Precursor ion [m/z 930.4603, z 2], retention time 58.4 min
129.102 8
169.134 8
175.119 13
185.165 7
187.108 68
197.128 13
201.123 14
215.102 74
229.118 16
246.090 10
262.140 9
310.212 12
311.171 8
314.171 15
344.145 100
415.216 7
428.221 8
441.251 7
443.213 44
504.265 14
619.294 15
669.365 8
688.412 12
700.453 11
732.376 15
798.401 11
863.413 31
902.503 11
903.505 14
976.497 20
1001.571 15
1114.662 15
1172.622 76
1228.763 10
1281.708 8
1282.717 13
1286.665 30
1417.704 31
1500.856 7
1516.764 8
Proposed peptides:
- DVEVMNPVIMLDEIDK: 99%
Mods: none; Backbone bonds with an ion: 11 of 15; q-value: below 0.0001; Order not fixed by the main ion series: D1-V2, P7-V8, E13-I14, D15-K16
Assignments: 129.102 -> y1-H2O; 169.134 -> internal PV-CO; 187.108 -> a2; 197.128 -> internal PV; 201.123 -> internal VE-CO; 215.102 -> b2; 229.118 -> internal VE; 246.090 -> internal MN; 262.140 -> y2; 310.212 -> internal PVI; 311.171 -> internal NPV; 344.145 -> b3; 415.216 -> a4; 441.251 -> internal PVIM; 443.213 -> b4; 504.265 -> y4; 619.294 -> y5; 669.365 -> internal PVIMLD; 732.376 -> y6; 863.413 -> y7; 976.497 -> y8; 1172.622 -> y10; 1286.665 -> y11; 1417.704 -> y12; 1516.764 -> y13

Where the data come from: Proteolysis: trypsin. Instrument used: Q Exactive.